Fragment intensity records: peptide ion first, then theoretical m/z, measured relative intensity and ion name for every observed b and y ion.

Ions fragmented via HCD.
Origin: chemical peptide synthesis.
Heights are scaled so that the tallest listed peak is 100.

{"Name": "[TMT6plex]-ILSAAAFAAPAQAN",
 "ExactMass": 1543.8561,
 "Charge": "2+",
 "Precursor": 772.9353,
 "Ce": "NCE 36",
 "mz": [756.482, 685.445, 974.587, 903.550, 500.246, 1045.624, 614.407, 343.254, 456.338, 543.370, 133.061, 332.156, 204.098, 571.283, 403.194],
 "height": [100, 58, 54, 48, 43, 35, 30, 19, 19, 18, 17, 10, 7, 6, 3],
 "annotation": ["b6", "b5", "b8", "b7", "y5", "b9", "b4", "b1", "b2", "b3", "y1", "y3", "y2", "y6", "y4"]}

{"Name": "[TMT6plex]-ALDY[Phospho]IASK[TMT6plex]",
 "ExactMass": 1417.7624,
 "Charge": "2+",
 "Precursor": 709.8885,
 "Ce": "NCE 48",
 "mz": [529.318, 301.207, 534.345, 376.276, 772.348, 463.308, 414.291, 647.429, 885.432, 890.459, 956.469, 1005.486],
 "height": [100, 66, 24, 22, 22, 21, 20, 7, 7, 3, 2, 2],
 "annotation": ["b3", "b1", "y3", "y1", "b4", "y2", "b2", "y4", "b5", "y5", "b6", "y6"]}

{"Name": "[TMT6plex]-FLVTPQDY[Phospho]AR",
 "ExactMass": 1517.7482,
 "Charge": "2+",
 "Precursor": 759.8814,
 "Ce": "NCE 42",
 "mz": [377.239, 490.323, 489.186, 589.391, 175.119, 690.439, 829.324, 930.372, 604.213, 1142.524, 246.156, 1029.440, 1030.577, 1344.644, 915.550],
 "height": [100, 78, 60, 55, 54, 44, 39, 12, 11, 10, 9, 7, 6, 4, 3],
 "annotation": ["b1", "b2", "y3", "b3", "y1", "b4", "y6", "y7", "y4", "y9", "y2", "y8", "b7", "b9", "b6"]}

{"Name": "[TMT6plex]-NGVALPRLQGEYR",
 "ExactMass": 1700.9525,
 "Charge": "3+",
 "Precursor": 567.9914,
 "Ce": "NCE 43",
 "mz": [175.119, 338.182, 571.340, 500.303, 401.235, 684.424, 765.389, 682.896, 344.213, 524.246, 652.305, 469.293, 601.836, 618.375, 764.428, 509.775, 679.881, 589.864, 467.225],
 "height": [100, 100, 98, 74, 41, 29, 26, 20, 15, 14, 13, 9, 9, 9, 8, 7, 6, 4, 3],
 "annotation": ["y1", "y2", "b4", "b3", "b2", "b5", "y6", "b11²⁺", "b1", "y4", "y5", "b7²⁺", "y10²⁺", "b10²⁺", "b12²⁺", "y8²⁺", "y12²⁺", "b9²⁺", "y3"]}

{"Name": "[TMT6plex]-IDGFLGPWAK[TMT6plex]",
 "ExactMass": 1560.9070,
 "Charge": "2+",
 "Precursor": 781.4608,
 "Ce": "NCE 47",
 "mz": [458.281, 515.303, 662.371, 376.276, 447.313, 343.254, 832.477, 730.445, 787.466, 775.455, 633.392, 900.550, 929.529, 1104.640, 1115.609],
 "height": [100, 75, 59, 57, 51, 42, 20, 19, 19, 18, 11, 4, 2, 1, 1],
 "annotation": ["b2", "b3", "b4", "y1", "y2", "b1", "b6", "y4", "y5", "b5", "y3", "y6", "b7", "y8", "b8"]}

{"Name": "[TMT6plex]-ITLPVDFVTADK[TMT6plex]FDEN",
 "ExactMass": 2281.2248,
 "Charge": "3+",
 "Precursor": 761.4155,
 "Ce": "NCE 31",
 "mz": [868.534, 557.386, 880.024, 1015.603, 1168.568, 996.484, 753.507, 1067.521, 953.558, 881.457, 133.061, 1011.072, 524.199, 1114.671, 444.302, 1075.593, 262.103, 343.254, 377.130, 584.788],
 "height": [100, 67, 33, 31, 28, 27, 17, 16, 14, 11, 10, 9, 8, 8, 6, 5, 4, 4, 4, 4],
 "annotation": ["b6", "b3", "b12²⁺", "b7", "y8", "y6", "b5", "y7", "b13²⁺", "y5", "y1", "b14²⁺", "y4", "b8", "b2", "b15²⁺", "y2", "b1", "y3", "y8²⁺"]}

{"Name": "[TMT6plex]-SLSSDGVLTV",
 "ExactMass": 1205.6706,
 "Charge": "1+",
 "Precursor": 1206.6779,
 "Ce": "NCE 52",
 "mz": [317.202, 430.286, 719.377, 517.318, 604.350, 776.399, 219.134],
 "height": [100, 19, 18, 13, 4, 3, 2],
 "annotation": ["b1", "b2", "b5", "b3", "b4", "b6", "y2"]}

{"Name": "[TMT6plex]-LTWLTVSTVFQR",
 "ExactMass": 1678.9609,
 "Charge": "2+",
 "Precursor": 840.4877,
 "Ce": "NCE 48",
 "mz": [343.254, 444.302, 175.119, 630.381, 743.465, 844.513, 450.246, 303.178, 1050.594, 836.462, 937.510, 650.362, 549.314, 737.394, 1030.613, 943.581],
 "height": [100, 81, 79, 64, 44, 33, 15, 12, 11, 9, 9, 8, 7, 7, 7, 6],
 "annotation": ["b1", "b2", "y1", "b3", "b4", "b5", "y3", "y2", "y9", "y7", "y8", "y5", "y4", "y6", "b7", "b6"]}

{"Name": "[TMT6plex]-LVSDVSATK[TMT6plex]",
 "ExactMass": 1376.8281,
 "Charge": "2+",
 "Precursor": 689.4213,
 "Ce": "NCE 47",
 "mz": [343.254, 644.382, 376.276, 442.323, 477.323, 635.393, 548.361, 529.355, 734.461, 743.450, 830.482, 936.520, 901.519, 849.488, 1035.588],
 "height": [100, 68, 40, 30, 21, 16, 13, 10, 9, 9, 8, 4, 3, 2, 2],
 "annotation": ["b1", "b4", "y1", "b2", "y2", "y4", "y3", "b3", "y5", "b5", "b6", "y7", "b7", "y6", "y8"]}